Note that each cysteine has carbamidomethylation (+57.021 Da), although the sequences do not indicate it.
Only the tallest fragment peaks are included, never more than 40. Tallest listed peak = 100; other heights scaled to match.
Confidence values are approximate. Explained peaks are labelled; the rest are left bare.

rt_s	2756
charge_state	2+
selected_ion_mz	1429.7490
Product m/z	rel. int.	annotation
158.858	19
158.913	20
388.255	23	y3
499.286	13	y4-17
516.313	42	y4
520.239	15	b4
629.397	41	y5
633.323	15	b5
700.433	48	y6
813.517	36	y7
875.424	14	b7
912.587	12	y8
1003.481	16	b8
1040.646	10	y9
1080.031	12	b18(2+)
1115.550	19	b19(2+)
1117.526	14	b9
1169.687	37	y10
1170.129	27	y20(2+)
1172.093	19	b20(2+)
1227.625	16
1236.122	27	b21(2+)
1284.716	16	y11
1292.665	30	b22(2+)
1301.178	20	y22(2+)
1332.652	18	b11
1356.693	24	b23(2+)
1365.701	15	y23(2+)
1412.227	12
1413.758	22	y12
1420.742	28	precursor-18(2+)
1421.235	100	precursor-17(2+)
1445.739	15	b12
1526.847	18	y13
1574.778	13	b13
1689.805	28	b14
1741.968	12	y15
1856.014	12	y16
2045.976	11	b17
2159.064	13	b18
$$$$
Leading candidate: KEFDINQQNSKIEDEQVLALQLQK
Confidence: confident, 99%
Precursor error: +0.5 ppm | Explained intensity: 93% | Backbone bonds with an ion: 20 of 23 | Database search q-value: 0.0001 | Protein: Myosin-6 (MYH6, P13533) | Residues: 1085-1108 | Precursor neutral mass: 2857.483 Da | Residues whose order the peaks leave open: F3-D4, N6-Q7, S10-K11

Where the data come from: In terms of species, the sample is from Homo sapiens. The sample: material: right atrium biopsy; clinical group: mitral valve regurgitation; fraction: 10. Digestion enzyme: trypsin. Instrument and fragmentation method: Q Exactive, HCD.